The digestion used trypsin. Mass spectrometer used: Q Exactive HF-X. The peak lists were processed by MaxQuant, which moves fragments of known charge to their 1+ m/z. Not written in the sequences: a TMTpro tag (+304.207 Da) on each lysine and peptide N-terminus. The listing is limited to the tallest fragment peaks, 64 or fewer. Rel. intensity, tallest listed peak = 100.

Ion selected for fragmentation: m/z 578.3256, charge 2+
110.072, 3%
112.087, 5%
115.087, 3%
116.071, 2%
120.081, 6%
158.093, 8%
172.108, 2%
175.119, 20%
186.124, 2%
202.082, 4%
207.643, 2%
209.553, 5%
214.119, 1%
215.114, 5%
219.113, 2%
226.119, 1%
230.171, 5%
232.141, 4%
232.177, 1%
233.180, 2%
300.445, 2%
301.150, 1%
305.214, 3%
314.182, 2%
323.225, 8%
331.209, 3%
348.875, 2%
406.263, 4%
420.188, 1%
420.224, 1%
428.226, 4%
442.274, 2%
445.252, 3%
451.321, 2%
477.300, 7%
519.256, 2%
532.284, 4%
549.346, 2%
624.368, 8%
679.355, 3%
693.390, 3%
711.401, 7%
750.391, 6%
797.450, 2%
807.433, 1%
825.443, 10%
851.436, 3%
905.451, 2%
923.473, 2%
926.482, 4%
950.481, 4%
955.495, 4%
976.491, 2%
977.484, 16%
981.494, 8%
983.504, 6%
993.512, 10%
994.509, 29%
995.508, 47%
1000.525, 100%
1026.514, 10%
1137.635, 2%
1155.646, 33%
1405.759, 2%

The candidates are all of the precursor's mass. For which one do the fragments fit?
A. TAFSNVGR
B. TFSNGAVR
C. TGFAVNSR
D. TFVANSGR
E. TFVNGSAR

A.

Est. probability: 99%
Peaks accounted for:
Imm-R-NH3: 112.087
Imm-F: 120.081
y1-NH3: 158.093
y1: 175.119
y2-NH3: 215.114
y2: 232.141
int(SNV): 301.150
cleaved tag: 305.214
y3-NH3: 314.182
y3: 331.209
b1: 406.263
int(AFSN): 420.188
y4-NH3: 428.226
y4: 445.252
b2: 477.300
y5: 532.284
b3: 624.368
y6: 679.355
b4-H2O: 693.390
b4: 711.401
y7: 750.391
a5: 797.450
b5-H2O: 807.433
b5: 825.443
precursor: 1155.646